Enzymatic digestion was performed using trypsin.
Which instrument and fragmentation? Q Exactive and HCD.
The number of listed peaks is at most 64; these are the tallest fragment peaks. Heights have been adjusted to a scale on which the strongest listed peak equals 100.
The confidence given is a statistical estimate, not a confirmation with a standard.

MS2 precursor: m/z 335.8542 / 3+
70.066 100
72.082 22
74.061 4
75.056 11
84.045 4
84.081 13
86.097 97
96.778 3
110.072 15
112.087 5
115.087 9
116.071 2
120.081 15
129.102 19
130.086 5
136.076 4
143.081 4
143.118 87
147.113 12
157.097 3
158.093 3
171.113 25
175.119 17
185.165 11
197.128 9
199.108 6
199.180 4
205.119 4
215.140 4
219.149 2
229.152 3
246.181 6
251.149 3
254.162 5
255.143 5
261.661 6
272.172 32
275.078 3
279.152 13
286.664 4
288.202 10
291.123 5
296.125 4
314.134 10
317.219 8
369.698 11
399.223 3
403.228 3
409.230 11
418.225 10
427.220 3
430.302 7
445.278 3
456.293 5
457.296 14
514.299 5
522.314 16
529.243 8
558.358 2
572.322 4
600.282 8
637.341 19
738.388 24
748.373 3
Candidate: GIPTDIHPR
Probability: 99%
Modified residues: none | Molecular formula: C44H72N14O13 | Bond coverage: 7 of 8 | Order taken from the database: G1-I2
Fragment matches:
175.119  y1
272.172  y2
409.230  y3
205.119  y3^2+
522.314  y4
261.661  y4^2+
637.341  y5
738.388  y6
369.698  y6^2+
418.225  y7^2+
279.152  y7^3+
171.113  b2
158.093  y1-NH3
254.162  y2-H2O
255.143  y2-NH3
143.118  a2
199.108  int PT
251.149  int IH
296.125  int PTD-H2O
314.134  int PTD
427.220  int IPTD
70.066  immonium P
74.061  immonium T
86.097  immonium L/I
110.072  immonium H
112.087  immonium R-NH3